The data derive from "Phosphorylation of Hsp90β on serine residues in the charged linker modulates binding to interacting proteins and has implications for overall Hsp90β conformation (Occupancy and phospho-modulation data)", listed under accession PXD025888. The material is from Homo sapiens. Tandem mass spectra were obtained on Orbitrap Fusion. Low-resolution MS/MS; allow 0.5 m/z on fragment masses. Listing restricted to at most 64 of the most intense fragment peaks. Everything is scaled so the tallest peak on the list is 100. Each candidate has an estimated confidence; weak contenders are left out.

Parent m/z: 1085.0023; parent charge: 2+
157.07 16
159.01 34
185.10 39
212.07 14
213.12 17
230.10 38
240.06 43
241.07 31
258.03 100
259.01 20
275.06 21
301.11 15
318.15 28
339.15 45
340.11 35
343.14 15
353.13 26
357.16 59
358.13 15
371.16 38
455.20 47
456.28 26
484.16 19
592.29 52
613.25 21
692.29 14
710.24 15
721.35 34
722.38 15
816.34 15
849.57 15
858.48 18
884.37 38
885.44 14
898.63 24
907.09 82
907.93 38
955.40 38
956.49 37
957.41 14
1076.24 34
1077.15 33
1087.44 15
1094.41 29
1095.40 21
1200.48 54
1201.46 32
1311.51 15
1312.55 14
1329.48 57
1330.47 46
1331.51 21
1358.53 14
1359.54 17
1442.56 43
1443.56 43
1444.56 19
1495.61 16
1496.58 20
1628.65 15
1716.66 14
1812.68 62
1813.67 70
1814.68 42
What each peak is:
y2	318.15
y3	455.20
y4	592.29
y5	721.35
y6	884.37
y7	955.40
y9	1200.48
y10	1329.48
y11	1442.56
y12	1628.65
y13^2	858.48
y14	1812.68
y14^2	907.09
b2	258.03
b3	357.16
y2-NH3	301.11
y10-H2O	1311.51
b2-H2O	240.06
b3-H2O	339.15
b6-NH3	710.24
a2	230.10
p-H2O^2	1076.24
imm. W	159.01
b3 13C	358.13
y5 13C	722.38
y6 13C	885.44
y9 13C	1201.46
y10 13C	1330.47
y11 13C	1443.56
y14 13C	1813.67
Proposed peptide: QEVPSWLENMAYEHHYK(+8.01) [near certain]
Modifications: a heavy SILAC label on K17 | Formula: C92[13C]6H137N23[15N]2O29S | Precursor mass error: +1.1 ppm | Explained intensity: 61% | Precursor neutral mass: 2167.990 Da | Residues whose order the peaks leave open: Q1-E2, N9-M10, Y16-K17